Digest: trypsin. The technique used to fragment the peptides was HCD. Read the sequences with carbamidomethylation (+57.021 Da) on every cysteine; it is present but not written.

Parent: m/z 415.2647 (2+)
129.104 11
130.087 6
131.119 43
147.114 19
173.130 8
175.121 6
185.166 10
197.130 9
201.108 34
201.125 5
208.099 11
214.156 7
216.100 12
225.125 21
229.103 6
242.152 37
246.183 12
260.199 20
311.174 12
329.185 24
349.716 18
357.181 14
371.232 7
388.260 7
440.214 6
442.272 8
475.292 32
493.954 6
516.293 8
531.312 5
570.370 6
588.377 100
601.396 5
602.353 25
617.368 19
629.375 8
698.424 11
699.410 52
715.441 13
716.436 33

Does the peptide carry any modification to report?
Nope.

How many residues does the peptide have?
7 residues.

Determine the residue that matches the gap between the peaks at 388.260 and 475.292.
The match is serine (S): gap 87.032, residue mass 87.032.

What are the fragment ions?
588.377: y(5)+
699.410: y(6)-NH3+
242.152: b(2)+
716.436: y(6)+
475.292: y(4)+
329.185: int QLS
225.125: b(2)-NH3+
260.199: y(2)+
147.114: y(1)+
349.716: y(6)-H2O++
311.174: int QLS-H2O
216.100: int SQ
129.104: y(1)-H2O+
698.424: y(6)-H2O+
442.272: b(4)+
173.130: int LS-CO
388.260: y(3)+
371.232: y(3)-NH3+
214.156: a(2)+
130.087: y(1)-NH3+
570.370: y(5)-H2O+
201.125: int LS

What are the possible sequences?
LQLSQLK - 0.98

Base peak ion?
The ion at m/z 588.377 is y(5)+, corresponding to the last 5 residues (LSQLK), charge 1+.

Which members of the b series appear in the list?
b2 and b4.

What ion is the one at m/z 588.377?
The signal at m/z 588.377 corresponds to y(5)+, namely the last 5 residues (LSQLK), charge 1+.

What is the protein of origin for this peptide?
Leucine-zipper-like transcriptional regulator 1 (LZTR1, Q8N653), residues 589 to 595.